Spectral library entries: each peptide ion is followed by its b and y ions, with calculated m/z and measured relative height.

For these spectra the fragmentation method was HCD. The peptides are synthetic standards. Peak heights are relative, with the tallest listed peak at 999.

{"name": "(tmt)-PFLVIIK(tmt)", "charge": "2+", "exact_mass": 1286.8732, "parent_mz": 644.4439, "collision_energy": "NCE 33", "peaks": [[327.223, 20, "b1"], [376.276, 839, "y1"], [474.291, 519, "b2"], [489.360, 699, "y2"], [587.375, 959, "b3"], [602.444, 999, "y3"], [686.444, 829, "b4"], [701.512, 729, "y4"], [799.528, 450, "b5"], [814.596, 280, "y5"], [912.612, 220, "b6"], [961.665, 100, "y6"]]}

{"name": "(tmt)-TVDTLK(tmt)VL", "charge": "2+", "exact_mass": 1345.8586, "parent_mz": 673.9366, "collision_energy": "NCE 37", "peaks": [[231.170, 50, "y2"], [331.218, 450, "b1"], [430.286, 240, "b2"], [545.313, 919, "b3"], [558.855, 999, "b6++"], [588.428, 330, "y3"], [608.389, 559, "b7++"], [646.361, 310, "b4"], [701.512, 150, "y4"], [759.445, 290, "b5"], [802.560, 549, "y5"], [917.587, 240, "y6"], [1016.655, 220, "y7"]]}

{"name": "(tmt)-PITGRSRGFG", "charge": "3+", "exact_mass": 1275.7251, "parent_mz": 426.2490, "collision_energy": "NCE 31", "peaks": [[223.108, 118, "y2"], [327.223, 59, "b1"], [368.696, 103, "y7++"], [377.742, 206, "b5++"], [419.220, 73, "y8++"], [436.230, 73, "y4"], [440.307, 999, "b2"], [475.762, 88, "y9++"], [499.309, 29, "b7++"], [523.262, 411, "y5"], [541.355, 103, "b3"], [598.376, 59, "b4"]]}

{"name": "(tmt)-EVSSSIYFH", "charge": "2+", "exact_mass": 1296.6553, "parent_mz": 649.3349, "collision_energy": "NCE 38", "peaks": [[156.077, 999, "y1"], [303.145, 210, "y2"], [359.213, 130, "b1"], [458.281, 130, "b2"], [466.208, 30, "y3"], [545.313, 80, "b3"], [632.345, 140, "b4"], [719.377, 549, "b5"], [832.461, 330, "b6"], [995.525, 200, "b7"], [1142.593, 30, "b8"]]}

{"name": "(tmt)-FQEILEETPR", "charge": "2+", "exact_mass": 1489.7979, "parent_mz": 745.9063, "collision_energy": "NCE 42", "peaks": [[175.119, 410, "y1"], [272.172, 539, "y2"], [373.219, 410, "y3"], [377.239, 519, "b1"], [502.262, 330, "y4"], [505.297, 370, "b2"], [631.305, 90, "y5"], [634.340, 999, "b3"], [744.389, 100, "y6"], [747.424, 679, "b4"], [857.473, 150, "y7"], [860.508, 300, "b5"], [986.515, 70, "y8"], [989.551, 230, "b6"], [1114.574, 90, "y9"], [1118.593, 110, "b7"], [1219.641, 20, "b8"]]}

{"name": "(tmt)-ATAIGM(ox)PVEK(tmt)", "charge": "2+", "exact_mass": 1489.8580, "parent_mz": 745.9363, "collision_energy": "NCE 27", "peaks": [[301.207, 360, "b1"], [376.276, 470, "y1"], [402.255, 260, "b2"], [473.292, 440, "b3"], [505.318, 200, "y2"], [586.376, 709, "b4"], [595.836, 50, "y9++"], [643.398, 260, "b5"], [701.440, 999, "y4"], [790.433, 519, "b6"], [848.475, 90, "y5"], [905.496, 360, "y6"], [986.554, 90, "b8"], [1018.580, 120, "y7"], [1089.618, 120, "y8"], [1115.597, 130, "b9"], [1190.665, 110, "y9"]]}

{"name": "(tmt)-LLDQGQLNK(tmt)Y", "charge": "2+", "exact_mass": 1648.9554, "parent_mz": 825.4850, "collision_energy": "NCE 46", "peaks": [[343.254, 949, "b1"], [456.338, 370, "b2"], [539.339, 180, "y2"], [571.365, 999, "b3"], [653.382, 190, "y3"], [699.424, 150, "b4"], [756.445, 160, "b5"], [766.466, 100, "y4"], [884.504, 150, "b6"], [894.525, 10, "y5"], [951.546, 40, "y6"], [997.588, 20, "b7"], [1079.605, 30, "y7"], [1111.631, 20, "b8"]]}

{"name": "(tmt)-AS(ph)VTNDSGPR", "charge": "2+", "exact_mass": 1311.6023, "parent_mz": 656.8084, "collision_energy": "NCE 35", "peaks": [[175.119, 210, "y1"], [301.207, 170, "b1"], [329.193, 50, "y3"], [416.225, 999, "y4"], [468.206, 40, "b2"], [531.252, 80, "y5"], [746.343, 60, "y7"], [845.411, 100, "y8"], [897.392, 120, "b6"]]}

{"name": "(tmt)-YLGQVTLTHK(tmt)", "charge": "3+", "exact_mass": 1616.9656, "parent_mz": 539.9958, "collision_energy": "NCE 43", "peaks": [[257.171, 460, "y2++"], [307.695, 130, "y3++"], [364.237, 20, "y4++"], [376.276, 949, "y1"], [393.234, 370, "b1"], [414.761, 20, "y5++"], [506.318, 380, "b2"], [513.335, 559, "y2"], [563.339, 559, "b3"], [613.377, 20, "y9++"], [614.382, 390, "y3"], [691.398, 999, "b4"], [727.466, 110, "y4"], [790.466, 230, "b5"], [828.514, 80, "y5"], [891.514, 130, "b6"], [927.582, 10, "y6"], [1004.598, 20, "b7"]]}